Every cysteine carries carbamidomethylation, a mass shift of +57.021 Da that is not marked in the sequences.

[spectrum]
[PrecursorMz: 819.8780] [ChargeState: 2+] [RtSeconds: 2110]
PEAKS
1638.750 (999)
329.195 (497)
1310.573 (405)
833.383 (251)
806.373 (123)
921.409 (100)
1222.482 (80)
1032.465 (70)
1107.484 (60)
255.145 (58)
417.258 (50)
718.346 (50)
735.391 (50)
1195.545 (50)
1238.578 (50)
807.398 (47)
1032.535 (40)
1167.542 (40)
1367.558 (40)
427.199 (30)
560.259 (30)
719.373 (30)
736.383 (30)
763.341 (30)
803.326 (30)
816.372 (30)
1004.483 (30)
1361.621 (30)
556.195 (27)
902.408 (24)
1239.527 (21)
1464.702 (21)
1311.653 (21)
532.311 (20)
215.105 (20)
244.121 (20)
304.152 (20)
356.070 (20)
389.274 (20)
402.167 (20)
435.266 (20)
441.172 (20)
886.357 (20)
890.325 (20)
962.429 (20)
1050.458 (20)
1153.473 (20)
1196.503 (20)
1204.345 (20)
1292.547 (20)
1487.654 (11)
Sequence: IFRDGEDAGAYDGPR (secure)
Elemental formula: C70H103N21O25
Precursor error: -1.2 ppm
Explained intensity: 79%
Bond coverage: 9 of 14
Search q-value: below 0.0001
Stretches of unproven order: F2-R3, A8-A10, G13-R15
Peak assignments:
255.15 → y2-NH3
329.20 → y3
389.27 → a3
417.26 → b3
427.20 → y4-NH3
718.35 → b6
763.34 → y14++
806.37 → y8
833.38 → b7
921.41 → y9
1004.48 → a10
1032.47 → b10
1050.46 → y10
1107.48 → y11
1167.54 → a11
1195.55 → b11
1222.48 → y12
1292.55 → b12-H2O
1310.57 → b12
1638.75 → parent

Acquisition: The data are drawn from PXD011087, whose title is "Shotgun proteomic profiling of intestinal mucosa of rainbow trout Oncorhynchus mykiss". Sample: Oncorhynchus mykiss. Sample conditions: material: posterior intestinal mucosa; treatment: Yersinia ruckeri biotype 2 (A7959-11) bath exposure; time: 3 days post exposure; extract: FASP tryptic digest. The peptides come from proteins digested with trypsin. Mass spectrometer: TripleTOF 5600.